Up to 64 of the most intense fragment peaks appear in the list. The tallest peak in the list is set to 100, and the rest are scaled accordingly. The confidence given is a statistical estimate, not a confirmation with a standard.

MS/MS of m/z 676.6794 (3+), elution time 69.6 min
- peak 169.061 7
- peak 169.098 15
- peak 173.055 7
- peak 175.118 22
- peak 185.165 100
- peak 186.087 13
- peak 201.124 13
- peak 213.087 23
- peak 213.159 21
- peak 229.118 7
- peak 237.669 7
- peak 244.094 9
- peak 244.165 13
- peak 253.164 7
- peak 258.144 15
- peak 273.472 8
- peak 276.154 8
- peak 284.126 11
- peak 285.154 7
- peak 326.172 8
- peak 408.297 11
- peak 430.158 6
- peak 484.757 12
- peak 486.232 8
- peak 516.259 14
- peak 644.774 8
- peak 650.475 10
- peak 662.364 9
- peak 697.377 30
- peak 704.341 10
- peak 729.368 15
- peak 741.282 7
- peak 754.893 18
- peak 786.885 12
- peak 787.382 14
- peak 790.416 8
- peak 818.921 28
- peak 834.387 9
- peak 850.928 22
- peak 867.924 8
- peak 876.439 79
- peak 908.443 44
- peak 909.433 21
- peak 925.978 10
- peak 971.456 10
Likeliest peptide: LVDGADALIEGNRPGVM[+15.9949]ER (very likely)
Mods: oxidation on M17; Formula: C84H142N26O30S; Explained intensity: 59%; From protein: Alpha-methylacyl-CoA racemase (Rmet_2692, Q1LJW1); Neutral mass: 2027.016 Da
Fragment annotation:
  175.12 y1
  704.34 y6
  516.26 y9^2
  729.37 y13^2
  786.89 y14^2
  850.93 y16^2
  908.44 y17^2
  213.16 b2
  697.38 y13-CH4SO^2
  754.89 y14-CH4SO^2
  818.92 y16-CH4SO^2
  876.44 y17-CH4SO^2
  185.17 a2
  244.09 int DGA
  787.38 y14^2 iso1

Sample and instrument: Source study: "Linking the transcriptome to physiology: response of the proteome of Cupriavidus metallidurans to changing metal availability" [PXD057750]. organism=Cupriavidus metallidurans CH34. Sample details: medium: Tris-buffered mineral salt medium with sodium gluconate. The digestion used trypsin. Spectra were recorded on Orbitrap Exploris 480 using HCD fragmentation.